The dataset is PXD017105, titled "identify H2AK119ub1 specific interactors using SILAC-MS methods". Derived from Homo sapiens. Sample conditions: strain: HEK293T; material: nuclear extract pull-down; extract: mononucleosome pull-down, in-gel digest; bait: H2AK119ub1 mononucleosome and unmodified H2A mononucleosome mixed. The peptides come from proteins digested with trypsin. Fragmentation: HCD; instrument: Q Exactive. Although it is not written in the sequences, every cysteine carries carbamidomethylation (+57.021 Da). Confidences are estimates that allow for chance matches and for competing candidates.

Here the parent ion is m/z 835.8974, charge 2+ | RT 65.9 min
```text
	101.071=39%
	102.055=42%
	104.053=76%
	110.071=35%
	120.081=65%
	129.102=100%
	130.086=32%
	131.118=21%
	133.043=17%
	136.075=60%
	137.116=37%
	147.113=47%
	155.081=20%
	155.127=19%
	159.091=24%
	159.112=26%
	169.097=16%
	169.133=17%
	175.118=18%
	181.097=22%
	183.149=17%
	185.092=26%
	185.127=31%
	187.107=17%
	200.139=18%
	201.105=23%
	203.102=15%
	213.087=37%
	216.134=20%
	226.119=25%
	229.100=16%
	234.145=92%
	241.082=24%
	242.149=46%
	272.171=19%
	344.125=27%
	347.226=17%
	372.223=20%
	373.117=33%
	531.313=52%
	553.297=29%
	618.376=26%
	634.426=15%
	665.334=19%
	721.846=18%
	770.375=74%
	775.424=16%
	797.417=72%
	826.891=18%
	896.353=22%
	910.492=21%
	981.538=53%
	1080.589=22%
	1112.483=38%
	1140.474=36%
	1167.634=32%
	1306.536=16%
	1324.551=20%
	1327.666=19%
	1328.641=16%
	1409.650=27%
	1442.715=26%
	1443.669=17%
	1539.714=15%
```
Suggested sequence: no confident match
Observed mass: 1669.780 Da